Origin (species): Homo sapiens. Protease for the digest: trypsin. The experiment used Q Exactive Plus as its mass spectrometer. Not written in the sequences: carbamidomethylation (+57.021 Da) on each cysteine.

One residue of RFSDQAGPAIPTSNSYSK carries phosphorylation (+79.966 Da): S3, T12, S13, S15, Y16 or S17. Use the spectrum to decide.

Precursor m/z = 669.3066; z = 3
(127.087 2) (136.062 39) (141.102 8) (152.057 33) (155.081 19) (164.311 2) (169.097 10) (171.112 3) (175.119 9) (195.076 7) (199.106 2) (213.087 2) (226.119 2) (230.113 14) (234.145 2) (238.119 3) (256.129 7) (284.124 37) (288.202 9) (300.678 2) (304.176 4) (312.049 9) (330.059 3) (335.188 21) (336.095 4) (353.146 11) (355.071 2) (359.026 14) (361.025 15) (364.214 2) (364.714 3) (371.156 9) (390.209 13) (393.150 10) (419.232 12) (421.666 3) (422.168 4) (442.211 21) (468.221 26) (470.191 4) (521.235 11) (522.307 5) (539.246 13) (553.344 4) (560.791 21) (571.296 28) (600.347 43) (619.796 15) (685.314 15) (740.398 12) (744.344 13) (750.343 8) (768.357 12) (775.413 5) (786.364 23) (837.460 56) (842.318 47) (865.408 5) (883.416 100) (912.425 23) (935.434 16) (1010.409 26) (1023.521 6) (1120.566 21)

The ions b7 at 842.318, y8 at 883.416 and b9 at 1010.409 fit S3 and not T12. A modification at S3 accounts for b7 at 842.318, y8 at 883.416 and b9 at 1010.409, whereas one at S13 does not. Fits S3, not S15: b7 at 842.318, y8 at 883.416 and b9 at 1010.409. Modified at S3: RFS(+79.97)DQAGPAIPTSNSYSK.

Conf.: 99%
Fragment ions:
m/z 199.106: y3++
m/z 226.119: internal-AGP
m/z 234.145: y2
m/z 304.176: b2
m/z 393.150: b6++
m/z 421.666: b7++
m/z 442.211: y8++
m/z 470.191: b8++
m/z 685.314: y6
m/z 744.344: b7-H3PO4
m/z 786.364: y7
m/z 842.318: b7
m/z 865.408: y8-H2O
m/z 883.416: y8
m/z 912.425: b9-H3PO4
m/z 1010.409: b9